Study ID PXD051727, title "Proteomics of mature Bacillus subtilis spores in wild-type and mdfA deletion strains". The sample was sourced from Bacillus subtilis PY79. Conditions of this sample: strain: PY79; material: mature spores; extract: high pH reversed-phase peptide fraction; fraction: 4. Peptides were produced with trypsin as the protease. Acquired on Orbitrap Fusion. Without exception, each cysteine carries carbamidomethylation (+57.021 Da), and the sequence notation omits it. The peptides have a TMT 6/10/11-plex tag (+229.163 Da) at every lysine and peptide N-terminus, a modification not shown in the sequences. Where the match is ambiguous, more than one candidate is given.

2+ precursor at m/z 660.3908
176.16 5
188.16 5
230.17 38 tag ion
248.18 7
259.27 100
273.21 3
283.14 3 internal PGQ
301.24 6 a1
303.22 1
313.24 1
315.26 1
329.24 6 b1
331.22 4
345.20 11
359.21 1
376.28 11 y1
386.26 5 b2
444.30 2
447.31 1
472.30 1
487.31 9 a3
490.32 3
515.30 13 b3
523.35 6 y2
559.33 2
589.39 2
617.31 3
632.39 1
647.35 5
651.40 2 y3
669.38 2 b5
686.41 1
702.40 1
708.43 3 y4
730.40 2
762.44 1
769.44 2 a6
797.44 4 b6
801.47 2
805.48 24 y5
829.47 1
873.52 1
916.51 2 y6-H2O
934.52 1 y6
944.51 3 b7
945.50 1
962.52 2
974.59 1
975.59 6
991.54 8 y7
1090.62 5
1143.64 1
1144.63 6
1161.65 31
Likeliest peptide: VGEPGQFK, 0.99
PTMs: only the fixed ones
Chemical formula: C55[13C]8H100N12[15N]2O16
Precursor mass error: +1.5 ppm
Explained intensity: 40%
Source protein: Phosphopentomutase (drm, P46353)
Location: 202-209
Organism: Bacillus subtilis
Precursor neutral mass: 1318.767 Da